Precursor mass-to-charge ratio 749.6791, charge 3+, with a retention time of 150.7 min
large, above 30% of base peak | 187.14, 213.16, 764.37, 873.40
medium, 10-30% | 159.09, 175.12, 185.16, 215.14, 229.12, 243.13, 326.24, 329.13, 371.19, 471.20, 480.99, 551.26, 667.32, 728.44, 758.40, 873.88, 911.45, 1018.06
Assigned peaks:
- y6, 667.32
- y7, 764.37
- y8, 911.45
- b2, 213.16
- b3, 326.24
- a2, 185.16
- int(PAC[+57.0215]), 329.13
Match: LVLYGC[+57.0215]NGGDESAFPAC[+57.0215]AAFK
Match confidence: high
Calculated monoisotopic mass: 2246.0136 Da; Precursor error: +0.8 ppm; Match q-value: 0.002; Order not shown by the fragments: L1-V2, Y4-A13, A16-K21

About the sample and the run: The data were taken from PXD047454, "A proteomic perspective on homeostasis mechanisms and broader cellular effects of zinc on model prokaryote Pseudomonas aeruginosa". The specimen is from Pseudomonas aeruginosa PAO1. The sample: material: cells; medium: M9 minimal medium; time: 16 h (mid-log phase). Protein digestion was performed with trypsin. The data come from Q Exactive.